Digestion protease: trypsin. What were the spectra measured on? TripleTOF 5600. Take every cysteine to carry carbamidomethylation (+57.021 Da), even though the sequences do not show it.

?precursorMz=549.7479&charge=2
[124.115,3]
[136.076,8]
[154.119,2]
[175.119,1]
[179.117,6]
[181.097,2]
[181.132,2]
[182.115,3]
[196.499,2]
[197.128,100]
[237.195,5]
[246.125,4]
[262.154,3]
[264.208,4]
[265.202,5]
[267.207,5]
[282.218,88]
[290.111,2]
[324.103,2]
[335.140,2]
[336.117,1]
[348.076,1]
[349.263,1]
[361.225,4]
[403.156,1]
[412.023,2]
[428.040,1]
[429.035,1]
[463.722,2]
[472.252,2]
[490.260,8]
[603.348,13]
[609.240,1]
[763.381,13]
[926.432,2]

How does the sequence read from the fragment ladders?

At charge 2+, a precursor m/z of 549.7479 gives a neutral mass of 1097.481 Da.

y series, read from the C-terminus, beginning at water plus a proton (19.018):
y1 175.119: +156.101 = R
y2 262.154: +87.035 = S
y3 361.225: +99.071 = V
y4 490.260: +129.035 = E
y5 603.348: +113.088 = L/I
y6 763.381: +160.033 = C(+57.02)
y7 926.432: +163.051 = Y
From the end of the y ladder to the whole peptide (MH+): 172.06 = perhaps D + G (order unknown)

b-ion ladder, read starting at the N-terminus, from a single proton (1.007):
b? 336.117: +335.110 = an unassigned stretch
b? 609.240: +273.123 = perhaps C(+57.02) + L/I, or S + W (order unknown)

That gives [172.06]YCLEVSR; these steps do not settle the rest. Any L could be I.

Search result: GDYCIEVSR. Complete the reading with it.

172.06 Da is GD, whose residues add up to 172.048.
Its calculated mass is 1097.481 Da, and the precursor gives 1097.481.

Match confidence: 99%
Peak assignments: y1 +R = 175.119 | y2 +S = 262.154 | y3 +V = 361.225 | y4 +E = 490.260 | y5 +I = 603.348 | y6 +C = 763.381 | y7 +Y = 926.432 | y7++ = 463.722 | b3 +GDY = 336.117 | b5 +CI = 609.240 | y4-H2O = 472.252 | imm Y = 136.076